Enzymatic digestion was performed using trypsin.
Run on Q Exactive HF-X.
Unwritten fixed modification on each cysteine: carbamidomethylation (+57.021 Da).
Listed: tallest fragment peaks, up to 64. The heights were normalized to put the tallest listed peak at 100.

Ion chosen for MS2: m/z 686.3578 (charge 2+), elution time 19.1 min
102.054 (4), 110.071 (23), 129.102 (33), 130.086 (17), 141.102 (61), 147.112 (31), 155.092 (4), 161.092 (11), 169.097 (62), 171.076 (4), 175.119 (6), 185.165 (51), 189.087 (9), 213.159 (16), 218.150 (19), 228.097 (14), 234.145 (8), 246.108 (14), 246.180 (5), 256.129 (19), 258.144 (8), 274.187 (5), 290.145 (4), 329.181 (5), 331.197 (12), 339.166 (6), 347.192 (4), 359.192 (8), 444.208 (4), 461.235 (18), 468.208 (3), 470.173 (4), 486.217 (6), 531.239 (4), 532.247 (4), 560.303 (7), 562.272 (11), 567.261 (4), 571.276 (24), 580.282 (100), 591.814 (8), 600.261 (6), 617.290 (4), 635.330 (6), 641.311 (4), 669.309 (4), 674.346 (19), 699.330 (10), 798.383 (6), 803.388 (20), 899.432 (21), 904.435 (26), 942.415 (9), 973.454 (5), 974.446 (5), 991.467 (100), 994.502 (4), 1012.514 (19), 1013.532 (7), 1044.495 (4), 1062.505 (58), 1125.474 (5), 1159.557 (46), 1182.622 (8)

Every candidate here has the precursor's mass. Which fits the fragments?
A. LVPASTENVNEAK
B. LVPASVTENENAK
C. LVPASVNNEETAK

A, LVPASTENVNEAK. The number of matched b and y ions is 13 for A, 9 for B and 8 for C.

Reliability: 0.99
Peak annotations: 102.054 immonium E, 129.102 y1-H2O, 130.086 y1-NH3, 141.102 internal-PA-CO, 147.112 y1, 161.092 internal-ST-CO, 169.097 internal-PA, 171.076 internal-ST-H2O, 185.165 a2, 189.087 internal-ST, 213.159 b2, 218.150 y2, 256.129 internal-PAS, 329.181 y3-H2O, 347.192 y3, 444.208 y4-NH3, 461.235 y4, 486.217 internal-PASTE, 560.303 y5, 571.276 y11-H2O++, 580.282 y11++, 600.261 internal-PASTEN, 674.346 y6, 803.388 y7, 904.435 y8, 973.454 y9-H2O, 974.446 y9-NH3, 991.467 y9, 1044.495 y10-H2O, 1062.505 y10, 1159.557 y11